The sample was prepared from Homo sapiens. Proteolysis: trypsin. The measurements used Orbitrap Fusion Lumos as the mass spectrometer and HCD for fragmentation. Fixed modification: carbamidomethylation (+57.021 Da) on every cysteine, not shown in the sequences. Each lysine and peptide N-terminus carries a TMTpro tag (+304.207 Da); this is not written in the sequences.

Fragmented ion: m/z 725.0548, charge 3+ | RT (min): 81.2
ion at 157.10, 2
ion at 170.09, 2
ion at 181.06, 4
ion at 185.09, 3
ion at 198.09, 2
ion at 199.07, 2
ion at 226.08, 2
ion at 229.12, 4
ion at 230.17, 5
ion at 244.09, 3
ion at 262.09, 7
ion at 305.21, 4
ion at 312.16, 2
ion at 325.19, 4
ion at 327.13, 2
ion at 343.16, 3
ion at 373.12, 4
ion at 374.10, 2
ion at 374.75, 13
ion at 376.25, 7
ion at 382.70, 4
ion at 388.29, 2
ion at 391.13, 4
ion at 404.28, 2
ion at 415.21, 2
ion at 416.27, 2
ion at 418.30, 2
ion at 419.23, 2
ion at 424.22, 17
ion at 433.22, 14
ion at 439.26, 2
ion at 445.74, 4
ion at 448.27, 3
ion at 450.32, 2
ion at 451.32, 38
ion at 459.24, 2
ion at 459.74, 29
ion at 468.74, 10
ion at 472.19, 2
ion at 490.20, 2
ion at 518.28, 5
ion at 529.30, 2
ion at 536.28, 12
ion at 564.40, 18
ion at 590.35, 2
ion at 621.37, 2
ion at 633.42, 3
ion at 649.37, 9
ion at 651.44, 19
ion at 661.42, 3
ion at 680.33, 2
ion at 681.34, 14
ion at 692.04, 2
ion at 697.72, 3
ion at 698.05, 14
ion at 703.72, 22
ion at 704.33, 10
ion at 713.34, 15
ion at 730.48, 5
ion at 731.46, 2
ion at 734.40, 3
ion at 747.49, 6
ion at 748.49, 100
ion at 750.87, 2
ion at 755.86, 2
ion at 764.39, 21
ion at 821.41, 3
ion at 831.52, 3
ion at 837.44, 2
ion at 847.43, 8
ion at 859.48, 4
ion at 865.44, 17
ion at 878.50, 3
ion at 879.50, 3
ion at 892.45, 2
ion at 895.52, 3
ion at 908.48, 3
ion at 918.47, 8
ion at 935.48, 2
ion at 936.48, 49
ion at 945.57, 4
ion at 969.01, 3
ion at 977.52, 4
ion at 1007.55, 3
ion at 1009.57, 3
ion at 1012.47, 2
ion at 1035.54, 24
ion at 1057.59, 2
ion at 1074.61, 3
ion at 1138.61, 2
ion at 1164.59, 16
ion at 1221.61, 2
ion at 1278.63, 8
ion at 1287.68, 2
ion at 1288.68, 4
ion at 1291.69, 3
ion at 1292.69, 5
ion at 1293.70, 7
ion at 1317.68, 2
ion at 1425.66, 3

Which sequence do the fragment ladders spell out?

Converting the precursor at m/z 725.0548 (3+) to neutral mass gives 2172.143 Da.

Series: y; read from: C-terminus; start: water plus a proton (19.018):
y1 451.32: +432.30 = K(+304.21)
y2 564.40: +113.08 = L/I
y3 651.44: +87.04 = S
y4 748.49: +97.05 = P
y5 895.52: +147.03 = M(+15.99)
y6 1009.57: +114.05 = N
y7 1138.61: +129.04 = E
From: last y ion; to: whole peptide (MH+); difference: 1034.54 = an open gap

b series, read from the N-terminus, starting from a proton (1.007):
b1 376.25: +375.24 = A with the terminal +304.21
b2 536.28: +160.03 = C(+57.02)
b3 649.37: +113.09 = L/I
b4 764.39: +115.02 = D
b5 865.44: +101.05 = T
b6 936.48: +71.04 = A
b7 1035.54: +99.06 = V
b8 1164.59: +129.05 = E
b9 1278.63: +114.04 = N
b10 1425.66: +147.03 = M(+15.99)

The spectrum is assigned to ACLDTAVENM(+15.99)PSLK, calculated mass 2172.142 Da. Caveat: nothing in these steps tells L from I.

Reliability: 99%
Identified fragments: [(157.10, "int PS-CO"), (185.09, "int PS"), (226.08, "int EN-H2O"), (229.12, "int LD"), (244.09, "int EN"), (262.09, "int NM(+15.99)"), (305.21, "intact tag"), (343.16, "int VEN"), (373.12, "int ENM(+15.99)-H2O"), (374.75, "y4++"), (376.25, "b1"), (391.13, "int ENM(+15.99)"), (416.27, "y5-CH4SO++"), (439.26, "y5-H2O++"), (448.27, "y5++"), (451.32, "y1"), (490.20, "int CLDT"), (518.28, "b2-H2O"), (536.28, "b2"), (564.40, "y2"), (621.37, "a3"), (633.42, "y3-H2O"), (649.37, "b3"), (651.44, "y3"), (703.72, "precursor-CH4SO+++"), (730.48, "y4-H2O"), (731.46, "y4-NH3"), (748.49, "y4"), (764.39, "b4"), (831.52, "y5-CH4SO"), (837.44, "a5"), (847.43, "b5-H2O"), (865.44, "b5"), (878.50, "y5-NH3"), (895.52, "y5"), (908.48, "a6"), (918.47, "b6-H2O"), (936.48, "b6"), (945.57, "y6-CH4SO"), (1007.55, "a7"), (1009.57, "y6"), (1035.54, "b7"), (1074.61, "y7-CH4SO"), (1138.61, "y7"), (1164.59, "b8"), (1278.63, "b9"), (1291.69, "y9-NH3"), (1425.66, "b10")]